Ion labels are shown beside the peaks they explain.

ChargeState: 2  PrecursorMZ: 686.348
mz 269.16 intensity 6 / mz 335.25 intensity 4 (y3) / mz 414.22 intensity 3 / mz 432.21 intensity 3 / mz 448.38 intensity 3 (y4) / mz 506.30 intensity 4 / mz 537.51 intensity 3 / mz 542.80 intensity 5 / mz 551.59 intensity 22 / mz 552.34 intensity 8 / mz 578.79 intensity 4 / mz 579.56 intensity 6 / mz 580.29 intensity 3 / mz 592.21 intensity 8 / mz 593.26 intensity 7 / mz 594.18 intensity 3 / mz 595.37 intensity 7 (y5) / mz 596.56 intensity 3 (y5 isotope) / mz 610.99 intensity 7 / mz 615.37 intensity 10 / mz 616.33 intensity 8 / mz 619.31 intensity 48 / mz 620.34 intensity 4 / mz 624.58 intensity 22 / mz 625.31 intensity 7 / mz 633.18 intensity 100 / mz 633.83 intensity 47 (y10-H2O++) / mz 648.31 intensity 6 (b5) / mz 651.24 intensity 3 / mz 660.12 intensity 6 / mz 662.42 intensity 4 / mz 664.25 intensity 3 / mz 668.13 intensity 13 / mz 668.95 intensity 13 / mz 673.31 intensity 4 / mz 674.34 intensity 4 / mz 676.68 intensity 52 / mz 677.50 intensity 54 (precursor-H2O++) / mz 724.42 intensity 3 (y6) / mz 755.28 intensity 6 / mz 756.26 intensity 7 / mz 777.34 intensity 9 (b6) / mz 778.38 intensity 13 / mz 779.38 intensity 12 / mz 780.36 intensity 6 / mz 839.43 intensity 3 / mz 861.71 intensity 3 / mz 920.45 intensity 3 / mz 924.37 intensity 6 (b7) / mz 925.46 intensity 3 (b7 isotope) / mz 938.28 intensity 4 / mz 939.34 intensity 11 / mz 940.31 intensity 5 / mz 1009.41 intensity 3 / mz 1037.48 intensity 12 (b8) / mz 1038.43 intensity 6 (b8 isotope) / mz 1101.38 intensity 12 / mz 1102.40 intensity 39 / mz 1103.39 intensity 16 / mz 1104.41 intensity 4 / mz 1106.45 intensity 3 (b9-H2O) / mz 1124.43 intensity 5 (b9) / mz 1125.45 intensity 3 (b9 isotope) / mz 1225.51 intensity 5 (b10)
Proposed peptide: SQRFEEFLSTK
Confidence: very high, 99%
Modified residues: none; Chemical formula: C61H94N16O20; Calculated monoisotopic mass: 1370.6830 Da; Explained intensity: 25%; Cleavages seen: 6 of 10; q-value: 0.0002; Measured neutral mass: 1370.681 Da

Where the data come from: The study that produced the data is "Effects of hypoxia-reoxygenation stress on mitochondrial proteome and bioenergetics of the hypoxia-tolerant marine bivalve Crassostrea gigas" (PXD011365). The sample is from Magallana gigas. Sample details: material: gill mitochondria; extract: phosphoprotein-enriched mitochondrial proteins. Digestion: trypsin. Low-resolution MS/MS; allow 0.5 m/z on fragment masses.